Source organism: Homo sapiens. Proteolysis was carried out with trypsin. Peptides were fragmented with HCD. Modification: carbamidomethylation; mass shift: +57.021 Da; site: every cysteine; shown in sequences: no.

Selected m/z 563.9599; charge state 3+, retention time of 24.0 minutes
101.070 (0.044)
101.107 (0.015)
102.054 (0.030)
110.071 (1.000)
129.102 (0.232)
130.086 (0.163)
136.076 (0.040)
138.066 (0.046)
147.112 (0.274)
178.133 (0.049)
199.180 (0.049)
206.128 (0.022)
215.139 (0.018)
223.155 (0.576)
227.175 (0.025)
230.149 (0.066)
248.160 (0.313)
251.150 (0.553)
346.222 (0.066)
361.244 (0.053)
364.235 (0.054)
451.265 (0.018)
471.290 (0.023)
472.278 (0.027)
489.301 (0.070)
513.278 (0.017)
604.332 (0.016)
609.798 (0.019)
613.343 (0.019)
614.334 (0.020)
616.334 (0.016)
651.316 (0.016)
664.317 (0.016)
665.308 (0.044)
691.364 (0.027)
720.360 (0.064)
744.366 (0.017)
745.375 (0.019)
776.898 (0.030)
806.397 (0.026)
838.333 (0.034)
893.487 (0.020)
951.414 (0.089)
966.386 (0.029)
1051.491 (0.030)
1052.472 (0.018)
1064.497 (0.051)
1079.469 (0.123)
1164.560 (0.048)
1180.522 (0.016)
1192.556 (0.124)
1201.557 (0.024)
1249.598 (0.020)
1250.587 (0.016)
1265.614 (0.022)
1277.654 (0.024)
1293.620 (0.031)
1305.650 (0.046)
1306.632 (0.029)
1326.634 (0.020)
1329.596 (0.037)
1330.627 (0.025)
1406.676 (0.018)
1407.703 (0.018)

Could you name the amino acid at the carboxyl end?
Lysine (K).

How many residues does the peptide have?
A total of 14 residues.

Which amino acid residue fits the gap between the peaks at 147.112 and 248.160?
The gap amounts to 101.048; the matching residue is threonine (T) at residue mass 101.048.

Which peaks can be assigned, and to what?
147.112: y1
248.160: y2
361.244: y3
489.301: y4
604.332: y5
691.364: y6
806.397: y7
1326.634: y11
720.360: y12^2
776.898: y13^2
251.150: b2
364.235: b3
451.265: b4
614.334: b5
1201.557: b10
1329.596: b11
665.308: b11^2
129.102: y1-18
130.086: y1-17
230.149: y2-18
471.290: y4-18
472.278: y4-17
346.222: b3-18
223.155: a2
199.180: internal LL-28
215.139: internal LT
227.175: internal LL
101.070: imm. Q
101.107: imm. K
110.071: imm. H
136.076: imm. Y

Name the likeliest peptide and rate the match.
HLLSYNRDSDQLTK
Estimated confidence: very high, 99%

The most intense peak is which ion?
Peak at m/z 110.071, assigned imm. H: the immonium ion of histidine.